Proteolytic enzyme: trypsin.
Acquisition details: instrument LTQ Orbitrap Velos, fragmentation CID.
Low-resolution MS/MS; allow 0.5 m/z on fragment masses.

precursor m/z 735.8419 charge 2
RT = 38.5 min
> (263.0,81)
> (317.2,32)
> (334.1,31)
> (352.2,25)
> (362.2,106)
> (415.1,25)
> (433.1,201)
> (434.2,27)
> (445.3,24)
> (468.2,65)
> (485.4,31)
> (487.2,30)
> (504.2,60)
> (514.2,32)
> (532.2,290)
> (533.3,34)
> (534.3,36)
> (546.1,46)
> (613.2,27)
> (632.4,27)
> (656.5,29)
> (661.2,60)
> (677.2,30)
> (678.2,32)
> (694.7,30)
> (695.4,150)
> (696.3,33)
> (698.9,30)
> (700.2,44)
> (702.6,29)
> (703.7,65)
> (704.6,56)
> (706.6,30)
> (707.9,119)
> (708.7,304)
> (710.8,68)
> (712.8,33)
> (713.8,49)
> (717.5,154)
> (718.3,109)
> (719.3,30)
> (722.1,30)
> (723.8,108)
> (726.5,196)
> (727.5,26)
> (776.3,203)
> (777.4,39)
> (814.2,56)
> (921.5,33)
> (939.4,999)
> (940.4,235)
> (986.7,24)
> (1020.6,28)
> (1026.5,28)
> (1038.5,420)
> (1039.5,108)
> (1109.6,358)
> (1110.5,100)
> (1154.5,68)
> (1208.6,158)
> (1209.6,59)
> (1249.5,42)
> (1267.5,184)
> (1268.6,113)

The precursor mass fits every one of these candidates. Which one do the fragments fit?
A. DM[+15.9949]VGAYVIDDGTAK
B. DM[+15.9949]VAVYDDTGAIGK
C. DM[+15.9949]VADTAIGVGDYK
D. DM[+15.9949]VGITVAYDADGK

B, sequence DM[+15.9949]VAVYDDTGAIGK.

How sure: 0.99
Fragment assignments: 939.4 y9, 1038.5 y10, 1109.6 y11, 532.2 b5, 940.4 y9 isotope, 776.3 y8, 433.1 b4, 1267.5 b12, 1208.6 y12, 695.4 b6, 1268.6 b12 isotope, 1039.5 y10 isotope, 362.2 b3, 1110.5 y11 isotope, 263.0 b2, 1154.5 b11, 504.2 a5, 1209.6 y12 isotope, 1249.5 b12-H2O, 777.4 y8 isotope, 533.3 b5 isotope, 921.5 y9-H2O, 696.3 b6 isotope, 514.2 b5-H2O, 317.2 y3, 334.1 a3, 677.2 b6-H2O, 1026.5 b9, 434.2 b4 isotope, 415.1 b4-H2O, 445.3 y5